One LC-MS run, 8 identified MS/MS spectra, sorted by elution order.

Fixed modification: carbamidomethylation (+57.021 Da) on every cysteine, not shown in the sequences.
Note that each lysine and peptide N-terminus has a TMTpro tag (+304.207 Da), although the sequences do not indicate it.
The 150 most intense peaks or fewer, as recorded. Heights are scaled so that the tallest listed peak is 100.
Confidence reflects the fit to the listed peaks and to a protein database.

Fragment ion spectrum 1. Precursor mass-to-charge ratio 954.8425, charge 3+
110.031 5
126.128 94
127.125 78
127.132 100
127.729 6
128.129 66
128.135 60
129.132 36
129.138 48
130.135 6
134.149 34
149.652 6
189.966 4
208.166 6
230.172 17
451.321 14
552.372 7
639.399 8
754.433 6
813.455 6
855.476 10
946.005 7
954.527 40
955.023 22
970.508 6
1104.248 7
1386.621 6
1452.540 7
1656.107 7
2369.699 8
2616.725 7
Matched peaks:
126.13	tag reporter
127.13	tag reporter
127.13	tag reporter
128.13	tag reporter
128.14	tag reporter
129.13	tag reporter
129.14	tag reporter
130.14	tag reporter
134.15	tag reporter
451.32	y1
552.37	y2
639.40	y3
754.43	y4
855.48	y5
Sequences that fit:
* EKEMPVEGQDQQTDSTK 90%
Taxon: Mus musculus
Order taken from the database: E1-Q12

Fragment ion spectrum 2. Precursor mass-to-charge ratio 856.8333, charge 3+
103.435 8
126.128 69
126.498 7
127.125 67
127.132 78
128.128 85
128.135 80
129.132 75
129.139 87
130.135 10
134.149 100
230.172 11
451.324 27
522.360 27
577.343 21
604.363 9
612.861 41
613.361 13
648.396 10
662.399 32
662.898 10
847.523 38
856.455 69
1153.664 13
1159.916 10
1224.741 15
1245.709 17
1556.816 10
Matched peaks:
126.13	tag reporter
127.13	tag reporter
127.13	tag reporter
128.13	tag reporter
128.14	tag reporter
129.13	tag reporter
129.14	tag reporter
130.14	tag reporter
134.15	tag reporter
451.32	y1
522.36	y2
577.34	b5++
612.86	b6++
613.36	b6++ iso1
662.40	b7++
662.90	b7++ iso1
847.52	y5
1153.66	b5
1245.71	y9
Sequences that fit:
* DDKVSAVPTEAPEVAK 90%
Taxon: Mus musculus
Order taken from the database: D1-S5, P8-A11, P12-V14

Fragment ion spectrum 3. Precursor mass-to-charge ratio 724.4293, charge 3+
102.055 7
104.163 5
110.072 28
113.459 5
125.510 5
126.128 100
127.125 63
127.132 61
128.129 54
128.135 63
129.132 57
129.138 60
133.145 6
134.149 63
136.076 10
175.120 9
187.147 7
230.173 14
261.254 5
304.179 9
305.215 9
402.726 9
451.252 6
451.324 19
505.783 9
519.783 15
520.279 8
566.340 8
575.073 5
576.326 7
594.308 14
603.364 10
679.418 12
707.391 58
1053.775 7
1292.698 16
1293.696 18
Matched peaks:
102.06	imm(E)
110.07	imm(H)
126.13	tag reporter
127.13	tag reporter
127.13	tag reporter
128.13	tag reporter
128.14	tag reporter
129.13	tag reporter
129.14	tag reporter
133.15	tag reporter
134.15	tag reporter
305.22	tag ion
451.32	y1
519.78	b7++
566.34	y2
576.33	b8++
594.31	b3
707.39	b4
Sequences that fit:
* DSSLPPHILEVIDK 99%
Taxon: Mus musculus
Order taken from the database: D1-S3, P5-H7, L9-I12

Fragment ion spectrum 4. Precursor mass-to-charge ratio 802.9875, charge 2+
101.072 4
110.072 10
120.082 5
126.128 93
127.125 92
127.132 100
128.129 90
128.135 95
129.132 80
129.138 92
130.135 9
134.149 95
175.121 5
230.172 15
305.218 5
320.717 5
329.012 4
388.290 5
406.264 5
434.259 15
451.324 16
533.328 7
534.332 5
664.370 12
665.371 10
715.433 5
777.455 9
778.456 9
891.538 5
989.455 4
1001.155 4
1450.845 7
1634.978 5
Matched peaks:
126.13	tag reporter
127.13	tag reporter
127.13	tag reporter
128.13	tag reporter
128.14	tag reporter
129.13	tag reporter
129.14	tag reporter
130.14	tag reporter
134.15	tag reporter
305.22	tag ion
406.26	a1
434.26	b1
451.32	y1
533.33	b2
534.33	b2 iso1
664.37	b3
665.37	b3 iso1
715.43	y3
777.46	b4
Sequences that fit:
* EVMLLTYK 99%
Taxon: Mus musculus
Order taken from the database: T6-Y7

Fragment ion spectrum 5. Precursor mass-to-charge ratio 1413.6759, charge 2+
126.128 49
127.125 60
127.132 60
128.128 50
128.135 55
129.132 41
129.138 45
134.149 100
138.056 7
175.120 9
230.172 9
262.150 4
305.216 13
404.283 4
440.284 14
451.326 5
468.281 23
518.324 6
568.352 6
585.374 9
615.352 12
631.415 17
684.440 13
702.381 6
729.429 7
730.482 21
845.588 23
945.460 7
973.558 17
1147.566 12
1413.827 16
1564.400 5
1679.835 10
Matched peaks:
126.13	tag reporter
127.13	tag reporter
127.13	tag reporter
128.13	tag reporter
128.14	tag reporter
129.13	tag reporter
129.14	tag reporter
134.15	tag reporter
175.12	y1
262.15	y2
305.22	tag ion
440.28	a1
468.28	b1
568.35	y5-NH3
585.37	y5
615.35	b2
702.38	b3
729.43	y7
945.46	b6
973.56	y9
1679.84	y17
Sequences that fit:
* YFSGGESDTGSSAESSPFGSPLLSR 90%
Taxon: Mus musculus
Order taken from the database: G4-E6, S7-D8, T9-S16, P17-F18, G19-S20, P21-L23

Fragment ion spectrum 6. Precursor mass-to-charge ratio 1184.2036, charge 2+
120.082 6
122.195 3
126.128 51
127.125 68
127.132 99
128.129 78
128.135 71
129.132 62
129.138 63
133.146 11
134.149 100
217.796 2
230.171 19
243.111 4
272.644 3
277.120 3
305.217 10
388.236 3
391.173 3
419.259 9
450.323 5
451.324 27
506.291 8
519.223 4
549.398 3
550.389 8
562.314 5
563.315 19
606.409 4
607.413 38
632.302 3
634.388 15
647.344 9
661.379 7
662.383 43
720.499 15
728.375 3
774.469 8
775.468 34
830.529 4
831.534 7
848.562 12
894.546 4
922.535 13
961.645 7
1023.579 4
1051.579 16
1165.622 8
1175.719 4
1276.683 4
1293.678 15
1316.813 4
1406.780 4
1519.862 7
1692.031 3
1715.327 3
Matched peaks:
120.08	imm(F)
126.13	tag reporter
127.13	tag reporter
127.13	tag reporter
128.13	tag reporter
128.14	tag reporter
129.13	tag reporter
129.14	tag reporter
133.15	tag reporter
134.15	tag reporter
243.11	int NQ
277.12	int FE
305.22	tag ion
419.26	b1
451.32	y1
506.29	b2
519.22	int FENQ
550.39	y2
563.32	b3
607.41	y3
634.39	a4
662.38	b4
720.50	y4
775.47	b5
831.53	y5-NH3
848.56	y5
894.55	y13-NH3++
922.54	b6
961.65	y6
1023.58	a7
1051.58	b7
1165.62	b8
1293.68	b9
1316.81	y9
1406.78	b10
1519.86	b11
Sequences that fit:
* NSGVLFENQLLQIGVK 99%
Taxon: Mus musculus
Order taken from the database: none

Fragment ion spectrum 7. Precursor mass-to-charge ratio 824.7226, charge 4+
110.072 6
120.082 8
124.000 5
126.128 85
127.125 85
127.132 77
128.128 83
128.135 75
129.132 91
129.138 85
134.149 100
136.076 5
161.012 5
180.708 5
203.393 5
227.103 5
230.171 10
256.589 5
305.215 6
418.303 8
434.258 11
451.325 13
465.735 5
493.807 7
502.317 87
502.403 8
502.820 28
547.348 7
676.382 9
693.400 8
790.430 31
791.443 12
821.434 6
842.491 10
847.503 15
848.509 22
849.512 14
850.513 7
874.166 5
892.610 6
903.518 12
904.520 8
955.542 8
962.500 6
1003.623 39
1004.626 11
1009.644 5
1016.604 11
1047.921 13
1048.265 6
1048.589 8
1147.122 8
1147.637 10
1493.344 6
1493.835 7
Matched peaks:
126.13	tag reporter
127.13	tag reporter
127.13	tag reporter
128.13	tag reporter
128.14	tag reporter
129.13	tag reporter
129.14	tag reporter
134.15	tag reporter
227.10	int PE
305.22	tag ion
434.26	b1
451.33	y1
493.81	y6-NH3++
502.32	y6++
502.82	y6++ iso1
547.35	b2
676.38	b3
790.43	b4
874.17	y17+++
903.52	b5
904.52	b5 iso1
1003.62	y6
1004.63	y6 iso1
1016.60	b6
1147.12	b14++
Sequences that fit:
* ELENIIQETEKELDPEGLRK 90%
Taxon: Mus musculus
Order taken from the database: Q7-D14, P15-R19

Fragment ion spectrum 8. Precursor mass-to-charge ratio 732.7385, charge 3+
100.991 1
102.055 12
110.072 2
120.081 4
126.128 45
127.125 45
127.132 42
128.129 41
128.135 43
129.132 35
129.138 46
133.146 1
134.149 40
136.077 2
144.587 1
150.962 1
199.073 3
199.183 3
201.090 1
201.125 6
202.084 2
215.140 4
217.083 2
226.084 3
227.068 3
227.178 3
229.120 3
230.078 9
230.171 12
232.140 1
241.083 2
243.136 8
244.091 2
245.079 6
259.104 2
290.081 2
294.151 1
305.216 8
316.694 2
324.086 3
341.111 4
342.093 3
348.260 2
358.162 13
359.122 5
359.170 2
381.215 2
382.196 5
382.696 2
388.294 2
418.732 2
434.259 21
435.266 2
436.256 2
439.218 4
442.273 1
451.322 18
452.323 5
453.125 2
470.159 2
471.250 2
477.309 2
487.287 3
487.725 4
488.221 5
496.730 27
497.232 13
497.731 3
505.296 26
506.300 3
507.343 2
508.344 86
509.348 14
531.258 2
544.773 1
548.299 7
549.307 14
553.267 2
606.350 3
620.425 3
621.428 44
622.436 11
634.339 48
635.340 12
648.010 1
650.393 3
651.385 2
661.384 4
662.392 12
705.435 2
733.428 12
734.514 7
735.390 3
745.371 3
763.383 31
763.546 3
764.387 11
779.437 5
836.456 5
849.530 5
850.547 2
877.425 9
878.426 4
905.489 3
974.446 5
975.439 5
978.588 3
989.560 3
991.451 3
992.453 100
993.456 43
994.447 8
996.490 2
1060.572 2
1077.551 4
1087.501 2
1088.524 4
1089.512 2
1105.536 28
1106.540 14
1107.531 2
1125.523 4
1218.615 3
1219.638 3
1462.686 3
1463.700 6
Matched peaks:
102.06	imm(E)
126.13	tag reporter
127.13	tag reporter
127.13	tag reporter
128.13	tag reporter
128.14	tag reporter
129.13	tag reporter
129.14	tag reporter
133.15	tag reporter
134.15	tag reporter
199.18	int LL-CO
201.09	int AE
201.13	int DL-CO
202.08	int ND-CO
215.14	int LE-CO
217.08	int ED-CO
226.08	int EN-H2O
227.07	int ED-H2O
227.18	int LL
229.12	int DL
230.08	int ND
243.14	int LE
244.09	int EN
245.08	int ED
305.22	tag ion
341.11	int END-H2O
358.16	int LED
359.12	int END
434.26	b1
435.27	b1 iso1
451.32	y1
452.32	y1 iso1
471.25	int DLLE
487.29	b2-H2O
505.30	b2
506.30	b2 iso1
508.34	y2
509.35	y2 iso1
606.35	a3
621.43	y3
622.44	y3 iso1
634.34	b3
635.34	b3 iso1
651.39	y9-H2O++
734.51	y4
735.39	a4
745.37	b4-H2O
763.38	b4
764.39	b4 iso1
877.43	b5
878.43	b5 iso1
974.45	b6-H2O
978.59	y6
992.45	b6
993.46	b6 iso1
1105.54	b7
1106.54	b7 iso1
1218.62	b8
1462.69	b10
Sequences that fit:
* EAEENDLLEDILGK 99%
Taxon: Mus musculus
Order taken from the database: E9-D10

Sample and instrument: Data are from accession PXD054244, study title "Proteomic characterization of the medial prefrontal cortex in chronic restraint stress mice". Biological source: Mus musculus. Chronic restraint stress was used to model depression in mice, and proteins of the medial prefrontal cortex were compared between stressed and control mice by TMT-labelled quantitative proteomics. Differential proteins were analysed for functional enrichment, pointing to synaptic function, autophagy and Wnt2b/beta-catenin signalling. Proteolysis was carried out with trypsin. The instrument in this experiment was Orbitrap Fusion Lumos.